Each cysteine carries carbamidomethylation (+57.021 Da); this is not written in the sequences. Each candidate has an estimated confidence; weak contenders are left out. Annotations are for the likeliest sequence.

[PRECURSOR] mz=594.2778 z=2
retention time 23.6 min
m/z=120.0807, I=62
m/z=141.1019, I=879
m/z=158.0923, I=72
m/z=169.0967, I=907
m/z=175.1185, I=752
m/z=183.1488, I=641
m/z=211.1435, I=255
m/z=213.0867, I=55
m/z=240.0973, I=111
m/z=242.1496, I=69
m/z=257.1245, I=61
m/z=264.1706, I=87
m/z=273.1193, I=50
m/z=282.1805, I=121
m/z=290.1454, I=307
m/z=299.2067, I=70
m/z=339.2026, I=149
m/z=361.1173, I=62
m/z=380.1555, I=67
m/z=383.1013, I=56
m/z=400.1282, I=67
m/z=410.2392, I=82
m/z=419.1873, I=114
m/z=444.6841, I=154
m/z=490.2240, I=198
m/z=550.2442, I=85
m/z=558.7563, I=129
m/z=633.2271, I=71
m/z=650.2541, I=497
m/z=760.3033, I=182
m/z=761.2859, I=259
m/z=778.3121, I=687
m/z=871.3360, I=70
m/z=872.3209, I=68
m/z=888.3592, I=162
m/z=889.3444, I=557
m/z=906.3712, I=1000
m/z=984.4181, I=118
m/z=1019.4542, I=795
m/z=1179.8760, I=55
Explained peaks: 175.1185 y1; 290.1454 y2; 419.1873 y3; 490.2240 y4; 650.2541 y5; 778.3121 y6; 906.3712 y7; 1019.4542 y8; 558.7563 y9++; 169.0967 b2; 282.1805 b3; 410.2392 b4; 158.0923 y1-NH3; 273.1193 y2-NH3; 633.2271 y5-NH3; 760.3033 y6-H2O; 761.2859 y6-NH3; 888.3592 y7-H2O; 889.3444 y7-NH3; 444.6841 y7-H2O++; 550.2442 y9-NH3++; 264.1706 b3-H2O; 141.1019 a2; 183.1488 internal PL-CO; 211.1435 internal PL; 242.1496 internal LQ; 257.1245 internal QQ; 339.2026 internal PLQ; 361.1173 internal CAE
Best hit: APLQQCAEDR - 0.99
PTMs: only the fixed ones; Calculated monoisotopic mass: 1186.5401 Da; Precursor mass error: +0.8 ppm; Backbone bonds with an ion: 9 of 9; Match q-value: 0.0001; Protein's organism: Homo sapiens; Precursor neutral mass: 1186.541 Da; Stretches of unproven order: none

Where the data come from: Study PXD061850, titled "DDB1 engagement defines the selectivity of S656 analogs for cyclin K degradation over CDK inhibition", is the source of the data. The specimen is from Homo sapiens. The study characterises S656, a molecular glue degrader that drives CRL4-dependent degradation of cyclin K, found in a phenotypic screen of primary acute myeloid leukemia specimens. Whole-proteome mass spectrometry compared OCI-AML5 cells treated for 5 hours with 8 µM S656 or DMSO vehicle in biological triplicate. The sample: strain: OCI-AML5; material: cells. Protein digestion was performed with trypsin. Instrument: Q Exactive HF, HCD.